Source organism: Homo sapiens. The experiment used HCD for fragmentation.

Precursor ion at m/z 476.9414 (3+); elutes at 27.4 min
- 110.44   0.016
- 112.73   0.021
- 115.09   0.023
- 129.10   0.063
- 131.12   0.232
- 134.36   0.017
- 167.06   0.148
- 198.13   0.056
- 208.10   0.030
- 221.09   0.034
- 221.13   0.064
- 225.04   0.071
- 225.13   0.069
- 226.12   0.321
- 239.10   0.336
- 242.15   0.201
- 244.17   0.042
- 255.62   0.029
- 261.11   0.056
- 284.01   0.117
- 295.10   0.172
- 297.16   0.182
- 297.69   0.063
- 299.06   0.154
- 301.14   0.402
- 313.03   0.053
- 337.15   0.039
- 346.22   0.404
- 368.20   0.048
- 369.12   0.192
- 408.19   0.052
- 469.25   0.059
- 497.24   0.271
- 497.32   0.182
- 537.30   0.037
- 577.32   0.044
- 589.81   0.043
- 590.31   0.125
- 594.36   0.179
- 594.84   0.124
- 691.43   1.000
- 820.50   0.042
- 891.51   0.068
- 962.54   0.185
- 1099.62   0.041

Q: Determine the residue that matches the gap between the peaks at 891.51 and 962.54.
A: The peaks are 71.03 apart, matching alanine (A) with residue mass 71.04.

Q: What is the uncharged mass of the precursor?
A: Neutral mass: 1427.802 Da; formula: (m/z − 1.00728) × 3.

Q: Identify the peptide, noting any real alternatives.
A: LQPQAAEPPPRPK, confident

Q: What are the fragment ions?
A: 691.43: y6; 346.22: y6 2+; 497.24: int. PQAAE; 242.15: b2; 962.54: y9; 297.16: int. PQA; 497.32: y4; 225.13: b2-NH3; 891.51: y8; 297.69: y5 2+; 129.10: y1-H2O; 368.20: int. PQAA; 244.17: y2; 537.30: y10-NH3 2+

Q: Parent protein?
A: Neutrophil cytosol factor 2 (NCF2, P19878), residues 220 to 232.